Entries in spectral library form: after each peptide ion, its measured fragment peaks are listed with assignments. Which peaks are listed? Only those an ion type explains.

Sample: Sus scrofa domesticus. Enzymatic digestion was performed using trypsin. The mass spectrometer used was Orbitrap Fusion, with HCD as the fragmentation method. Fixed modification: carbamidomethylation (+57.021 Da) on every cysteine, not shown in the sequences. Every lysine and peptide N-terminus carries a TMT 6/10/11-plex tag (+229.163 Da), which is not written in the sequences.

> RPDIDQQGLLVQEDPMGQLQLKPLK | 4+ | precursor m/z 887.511
* productMz:228.13 | rel:64 | ann:internal VQ
* productMz:230.17 | rel:580 | ann:whole tag
* productMz:299.68 | rel:271 | ann:b3 2+
* productMz:376.28 | rel:541 | ann:y1
* productMz:386.27 | rel:100 | ann:b1
* productMz:413.73 | rel:472 | ann:b5 2+
* productMz:414.18 | rel:91 | ann:internal PMGQ
* productMz:472.34 | rel:130 | ann:y4 2+
* productMz:489.36 | rel:67 | ann:y2
* productMz:528.88 | rel:97 | ann:y5 2+
* productMz:541.79 | rel:219 | ann:b7 2+
* productMz:561.79 | rel:120 | ann:b8-NH3 2+
* productMz:570.30 | rel:969 | ann:b8 2+
* productMz:586.41 | rel:756 | ann:y3
* productMz:592.91 | rel:146 | ann:y6 2+
* productMz:598.35 | rel:125 | ann:b3
* productMz:626.84 | rel:1000 | ann:b9 2+
* productMz:649.45 | rel:90 | ann:y7 2+
* productMz:683.39 | rel:795 | ann:b10 2+
* productMz:713.48 | rel:100 | ann:y8 2+
* productMz:732.92 | rel:227 | ann:b11 2+
* productMz:741.99 | rel:242 | ann:y9 2+
* productMz:796.95 | rel:142 | ann:b12 2+
* productMz:807.51 | rel:93 | ann:y10 2+
* productMz:826.46 | rel:254 | ann:b5
* productMz:856.04 | rel:874 | ann:y11 2+
* productMz:913.55 | rel:212 | ann:y12 2+
* productMz:918.98 | rel:140 | ann:b14 2+
* productMz:919.48 | rel:174 | ann:b14 2+ isotope
* productMz:943.67 | rel:171 | ann:y4
* productMz:978.07 | rel:179 | ann:y13 2+
* productMz:1033.59 | rel:94 | ann:y14-NH3 2+
* productMz:1034.09 | rel:137 | ann:y14-NH3 2+ isotope
* productMz:1042.10 | rel:70 | ann:y14 2+
* productMz:1056.75 | rel:106 | ann:y5
* productMz:1091.64 | rel:114 | ann:y15 2+
* productMz:1139.60 | rel:137 | ann:b8
* productMz:1184.81 | rel:82 | ann:y6
* productMz:1224.69 | rel:107 | ann:a9
* productMz:1252.68 | rel:92 | ann:b9
Est. probability: 99%

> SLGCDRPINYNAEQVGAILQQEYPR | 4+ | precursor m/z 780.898
* productMz:102.05 | rel:113 | ann:imm. E
* productMz:136.08 | rel:214 | ann:imm. Y
* productMz:175.12 | rel:239 | ann:y1
* productMz:230.17 | rel:1000 | ann:whole tag
* productMz:272.17 | rel:111 | ann:y2
* productMz:435.23 | rel:109 | ann:y3
* productMz:621.83 | rel:173 | ann:b9 2+
* productMz:692.34 | rel:119 | ann:y5
* productMz:703.36 | rel:137 | ann:b10 2+
* productMz:760.38 | rel:245 | ann:b11 2+
* productMz:795.90 | rel:188 | ann:b12 2+
* productMz:860.42 | rel:315 | ann:b13 2+
* productMz:924.45 | rel:328 | ann:b14 2+
* productMz:933.48 | rel:251 | ann:y7
* productMz:1002.50 | rel:117 | ann:b16 2+
* productMz:1002.99 | rel:246 | ann:b16 2+ isotope
Est. probability: 99%